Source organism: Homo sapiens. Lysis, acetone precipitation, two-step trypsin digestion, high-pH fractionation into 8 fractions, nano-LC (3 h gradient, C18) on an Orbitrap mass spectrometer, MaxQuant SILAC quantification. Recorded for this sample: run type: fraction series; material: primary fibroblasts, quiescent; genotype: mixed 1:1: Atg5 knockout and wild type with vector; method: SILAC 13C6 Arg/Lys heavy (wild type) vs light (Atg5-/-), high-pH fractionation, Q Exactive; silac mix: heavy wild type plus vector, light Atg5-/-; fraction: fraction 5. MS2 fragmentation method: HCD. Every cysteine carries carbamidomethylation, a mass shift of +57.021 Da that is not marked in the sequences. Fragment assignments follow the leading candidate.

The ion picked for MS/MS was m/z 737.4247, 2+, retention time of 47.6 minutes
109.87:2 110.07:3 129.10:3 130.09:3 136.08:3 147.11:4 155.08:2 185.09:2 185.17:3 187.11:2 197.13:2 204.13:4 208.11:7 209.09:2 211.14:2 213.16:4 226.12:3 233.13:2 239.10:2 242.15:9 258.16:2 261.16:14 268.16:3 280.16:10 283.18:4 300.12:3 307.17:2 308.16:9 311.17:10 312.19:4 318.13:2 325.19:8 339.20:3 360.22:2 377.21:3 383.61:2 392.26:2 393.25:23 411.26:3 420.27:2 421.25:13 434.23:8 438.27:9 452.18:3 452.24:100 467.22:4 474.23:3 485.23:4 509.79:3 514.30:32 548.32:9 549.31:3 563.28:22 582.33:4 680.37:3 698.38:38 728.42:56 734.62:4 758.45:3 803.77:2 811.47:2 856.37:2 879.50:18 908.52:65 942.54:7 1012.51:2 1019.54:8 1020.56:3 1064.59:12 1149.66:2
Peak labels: 129.10 y1-H2O | 130.09 y1-NH3 | 147.11 y1 | 155.08 internal PG | 185.09 internal PS | 185.17 internal VL-CO | 187.11 y2-NH3 | 197.13 internal PV | 204.13 y2 | 208.11 b2-H2O | 209.09 b2-NH3 | 211.14 internal PL | 213.16 internal VL | 226.12 b2 | 242.15 internal LQ | 261.16 y3 | 307.17 b3-H2O | 308.16 b3-NH3 | 311.17 internal PGVG | 325.19 b3 | 339.20 internal LQP | 360.22 y4 | 421.25 b4-NH3 | 438.27 b4 | 509.79 y11-H2O 2+ | 514.30 y6 | 548.32 b5-H2O | 549.31 b5-NH3 | 680.37 y8-H2O | 698.38 y8 | 728.42 precursor-H2O 2+ | 758.45 b7-H2O | 811.47 y9 | 908.52 y10 | 942.54 b9-H2O | 1149.66 y12
Match: QPVLQPLPSPGVGGK, 99%
Mods: none | Elemental formula: C67H112N18O19 | Monoisotopic mass: 1472.8351 Da | Backbone bonds with an ion: 11 of 14 | Source protein: Collagen alpha-3(VI) chain (COL6A3, P12111) | Observed mass: 1472.835 Da | Order not fixed by the main ion series: Q1-P2, P8-S9, P10-G11